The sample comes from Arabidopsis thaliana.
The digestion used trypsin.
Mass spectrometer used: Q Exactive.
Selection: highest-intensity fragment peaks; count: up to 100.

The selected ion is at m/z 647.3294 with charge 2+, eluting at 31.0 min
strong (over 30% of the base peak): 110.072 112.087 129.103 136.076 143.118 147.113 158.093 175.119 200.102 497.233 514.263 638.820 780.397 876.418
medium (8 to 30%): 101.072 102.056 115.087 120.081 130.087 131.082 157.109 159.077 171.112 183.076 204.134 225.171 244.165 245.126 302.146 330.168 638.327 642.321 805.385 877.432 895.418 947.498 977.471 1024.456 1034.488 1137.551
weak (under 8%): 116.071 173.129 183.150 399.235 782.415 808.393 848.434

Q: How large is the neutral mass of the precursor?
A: Take the m/z, subtract 1.00728, multiply what remains by 2, and you get 1292.644 Da.

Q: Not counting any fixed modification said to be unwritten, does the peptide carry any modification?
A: No.

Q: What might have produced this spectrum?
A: RLEDAGYAVGSR (confident)

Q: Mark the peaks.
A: imm. E at 102.056; imm. R-17 at 112.087; imm. Y at 136.076; int(AV-28) at 143.118; y1-18 at 157.109; y1-17 at 158.093; int(AV) at 171.112; y1 at 175.119; y2-17 at 245.126; y3-17 at 302.146; b3 at 399.235; b4-17 at 497.233; b4 at 514.263; parent-18^2 at 638.327; parent-17^2 at 638.820; b6 at 642.321; y8 at 780.397; b7 at 805.385; b8 at 876.418; y9 at 895.418; y10 at 1024.456; y11 at 1137.551

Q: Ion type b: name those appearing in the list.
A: b3, b4, b6, b7 and b8.